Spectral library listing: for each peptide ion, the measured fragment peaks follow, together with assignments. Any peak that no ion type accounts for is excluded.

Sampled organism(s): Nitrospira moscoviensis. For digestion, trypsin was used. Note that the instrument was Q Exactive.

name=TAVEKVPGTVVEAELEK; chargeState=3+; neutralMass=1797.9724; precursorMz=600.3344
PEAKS
129.103 | 999 y(1)-H2O
130.087 | 126 y(1)-NH3
145.098 | 936 a(2)
147.113 | 201 y(1)
155.082 | 88 b(2)-H2O
173.093 | 625 b(2)
238.119 | 75 internal-PGT-H2O
256.129 | 79 internal-PGT
258.146 | 241 y(2)-H2O
272.160 | 99 b(3)
276.157 | 162 y(2)
330.130 | 98 internal-EAE
339.203 | 110 internal-VEK-H2O
355.199 | 94 internal-VPGT
357.214 | 232 internal-VEK
389.240 | 194 y(3)
401.205 | 75 b(4)
456.284 | 258 internal-VEKV
518.284 | 110 y(4)
589.321 | 307 y(5)
628.368 | 248 b(6)
700.355 | 107 y(6)-H2O
718.363 | 415 y(6)
817.433 | 408 y(7)
865.482 | 103 b(9)-H2O
883.491 | 166 b(9)
1153.606 | 88 y(11)-H2O
1171.624 | 291 y(11)
Match confidence: confident, 99%

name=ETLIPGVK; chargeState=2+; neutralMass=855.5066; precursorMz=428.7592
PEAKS
70.066 | 72 imm P
72.081 | 65 imm V
74.061 | 26 imm T
84.045 | 44 imm E-H2O
84.081 | 59 imm K-NH3
86.097 | 999 imm L/I
102.055 | 52 a(1)
129.102 | 135 y(1)-H2O
130.086 | 49 y(1)-NH3
147.112 | 104 y(1)
155.081 | 192 internal-PG
183.149 | 13 internal-IP-CO
187.143 | 21 internal-TL-CO
199.180 | 65 internal-LI-CO
200.630 | 13 y(4) 2+
203.102 | 51 a(2)
211.143 | 11 internal-IP
213.086 | 63 b(2)-H2O
215.137 | 16 internal-TL
227.174 | 12 internal-LI
228.170 | 16 y(2)-H2O
231.096 | 22 b(2)
246.180 | 73 y(2)
254.149 | 163 internal-PGV
303.201 | 79 y(3)
326.170 | 31 b(3)-H2O
367.234 | 11 internal-IPGV
382.243 | 29 y(4)-H2O
400.253 | 642 y(4)
513.337 | 68 y(5)
626.420 | 24 y(6)
Match confidence: confident, 99%

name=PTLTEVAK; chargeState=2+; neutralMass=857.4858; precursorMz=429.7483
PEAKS
70.066 | 999 imm P
72.081 | 169 imm V
74.060 | 57 imm T
84.045 | 22 imm E-H2O
84.081 | 155 imm K-NH3
86.097 | 239 imm L/I
102.055 | 19 imm E
129.102 | 160 y(1)-H2O
130.086 | 82 y(1)-NH3
147.112 | 115 y(1)
171.112 | 143 a(2)
181.097 | 63 b(2)-H2O
187.143 | 26 internal-TL-CO
199.107 | 66 b(2)
201.122 | 21 y(2)-NH3
215.139 | 43 internal-TL
218.149 | 60 y(2)
231.095 | 23 internal-TE
294.181 | 23 b(3)-H2O
317.215 | 34 y(3)
330.164 | 25 internal-TEV
445.224 | 19 internal-TLTE
547.303 | 46 y(5)
660.383 | 51 y(6)
761.433 | 39 y(7)
Match confidence: confident, 99%